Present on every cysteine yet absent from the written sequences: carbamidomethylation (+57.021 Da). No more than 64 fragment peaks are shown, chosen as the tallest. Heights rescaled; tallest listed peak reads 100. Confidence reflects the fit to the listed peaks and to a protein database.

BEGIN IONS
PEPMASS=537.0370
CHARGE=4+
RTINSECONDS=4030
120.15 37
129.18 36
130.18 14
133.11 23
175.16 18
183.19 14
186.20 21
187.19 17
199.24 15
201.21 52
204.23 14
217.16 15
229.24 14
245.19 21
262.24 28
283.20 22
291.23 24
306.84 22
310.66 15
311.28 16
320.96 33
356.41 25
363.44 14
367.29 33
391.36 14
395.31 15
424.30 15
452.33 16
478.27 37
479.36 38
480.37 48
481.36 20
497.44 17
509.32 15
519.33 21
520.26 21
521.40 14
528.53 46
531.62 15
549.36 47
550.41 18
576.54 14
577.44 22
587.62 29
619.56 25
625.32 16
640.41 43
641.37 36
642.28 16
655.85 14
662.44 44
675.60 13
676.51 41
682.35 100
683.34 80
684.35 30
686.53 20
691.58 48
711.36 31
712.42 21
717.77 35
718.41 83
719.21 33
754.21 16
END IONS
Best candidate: RPLLCAPGKPM[+15.9949]LLGFSESR
Chance of being right: 0.99
Elemental formula: C94H157N27O26S2; Monoisotopic mass: 2144.1235 Da; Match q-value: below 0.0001; Precursor neutral mass: 2144.119 Da; Order taken from the database: R1-L3, P7-K9
Marked peaks:
175.16	y1
262.24	y2
391.36	y3
478.27	y4
625.32	y5
682.35	y6
528.53	y9^2
717.77	y13^2
367.29	b3
480.37	b4
640.41	b5
320.96	b5^2
711.36	b6
356.41	b6^2
497.44	b9^2
619.56	b11^2
245.19	y2-NH3
129.18	a1
452.33	a4
120.15	imm. F
481.36	b4 isotope

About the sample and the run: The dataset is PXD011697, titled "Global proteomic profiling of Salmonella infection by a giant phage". Sample source (organism): Salmonella phage SPN3US. Conditions of this sample: material: cells; medium: M9CA medium with glucose. The proteins had been digested by trypsin. Instrument for these spectra: Orbitrap Fusion Lumos. Fragment m/z values are accurate only to about 0.5.